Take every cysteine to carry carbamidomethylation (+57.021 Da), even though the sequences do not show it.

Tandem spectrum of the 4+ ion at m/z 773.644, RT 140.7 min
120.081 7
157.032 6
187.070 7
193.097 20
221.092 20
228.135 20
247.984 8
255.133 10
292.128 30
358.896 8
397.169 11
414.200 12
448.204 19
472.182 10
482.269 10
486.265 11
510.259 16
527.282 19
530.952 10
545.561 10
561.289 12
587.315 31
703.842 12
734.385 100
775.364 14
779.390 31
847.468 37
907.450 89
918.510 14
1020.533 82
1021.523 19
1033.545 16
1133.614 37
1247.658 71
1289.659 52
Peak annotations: y6 at 587.315, y7 +F at 734.385, y8 +I at 847.468, y9 +A at 918.510, y13 at 1289.659, b2 +GY at 221.092, b3 +A at 292.128, b9 at 775.364, a2 at 193.097, int AVG at 228.135, int DNAI at 414.200, imm(F) at 120.081
Peptide call: GYAVGGGNVLNVVCDLTIAADNAIFGQTGPK (0.90)
Modified residues: only the fixed ones | Calculated monoisotopic mass: 3090.5444 Da | Intensity explained: 40% | Bond coverage: 8 of 30 | Source protein: 1,4-dihydroxy-2-naphthoyl-CoA synthase (menB, Q99V48) | Measured neutral mass: 3090.547 Da

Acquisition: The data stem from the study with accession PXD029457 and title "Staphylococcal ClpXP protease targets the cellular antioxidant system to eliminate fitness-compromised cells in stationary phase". In terms of species, the sample is from Staphylococcus aureus. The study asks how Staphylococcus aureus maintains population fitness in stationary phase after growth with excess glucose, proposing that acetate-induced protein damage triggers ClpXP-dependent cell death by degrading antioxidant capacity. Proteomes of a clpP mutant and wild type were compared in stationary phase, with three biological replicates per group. The peptides result from digestion with trypsin. Instrument of acquisition: Orbitrap Fusion Lumos.